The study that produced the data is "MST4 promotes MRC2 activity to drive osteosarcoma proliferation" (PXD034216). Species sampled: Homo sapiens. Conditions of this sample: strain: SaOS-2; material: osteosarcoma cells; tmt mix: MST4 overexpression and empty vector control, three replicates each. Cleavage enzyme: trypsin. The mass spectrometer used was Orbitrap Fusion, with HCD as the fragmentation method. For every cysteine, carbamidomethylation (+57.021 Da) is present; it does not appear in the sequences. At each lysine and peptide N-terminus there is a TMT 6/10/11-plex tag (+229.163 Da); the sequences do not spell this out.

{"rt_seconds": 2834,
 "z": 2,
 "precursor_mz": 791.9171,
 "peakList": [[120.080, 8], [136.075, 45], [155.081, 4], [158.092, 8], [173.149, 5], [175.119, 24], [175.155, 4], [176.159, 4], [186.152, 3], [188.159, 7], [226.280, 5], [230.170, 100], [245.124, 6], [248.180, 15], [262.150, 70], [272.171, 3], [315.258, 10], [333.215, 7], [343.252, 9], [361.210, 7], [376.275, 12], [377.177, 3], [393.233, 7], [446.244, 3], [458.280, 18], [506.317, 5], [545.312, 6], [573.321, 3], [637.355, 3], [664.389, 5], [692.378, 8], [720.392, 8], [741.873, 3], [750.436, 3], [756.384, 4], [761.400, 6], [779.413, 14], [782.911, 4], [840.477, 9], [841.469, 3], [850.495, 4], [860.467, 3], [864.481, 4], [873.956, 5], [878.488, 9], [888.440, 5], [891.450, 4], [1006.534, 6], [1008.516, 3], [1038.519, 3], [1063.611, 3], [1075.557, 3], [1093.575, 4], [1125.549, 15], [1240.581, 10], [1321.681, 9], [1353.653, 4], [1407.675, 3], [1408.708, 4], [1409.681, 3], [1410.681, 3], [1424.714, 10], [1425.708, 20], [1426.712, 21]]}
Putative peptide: IDSFSVQSLDSR (confident, 99%)
Modified residues: only the fixed ones; Elemental formula: C65[13C]4H112N17[15N]O24; Calculated mass: 1581.8201 Da; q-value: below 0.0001
Fragment ions: 120.08 -> imm F | 158.09 -> y1-17 | 175.12 -> y1 | 230.17 -> whole tag | 245.12 -> y2-17 | 262.15 -> y2 | 315.26 -> a1 | 343.25 -> b1 | 377.18 -> y3 | 458.28 -> b2 | 545.31 -> b3 | 664.39 -> a4 | 692.38 -> b4 | 761.40 -> b5-18 | 779.41 -> b5 | 782.91 -> parent-18^2 | 860.47 -> b6-18 | 878.49 -> b6 | 891.45 -> y8 | 1006.53 -> b7 | 1038.52 -> y9 | 1075.56 -> b8-18 | 1093.58 -> b8 | 1125.55 -> y10 | 1240.58 -> y11 | 1321.68 -> b10 | 1408.71 -> b11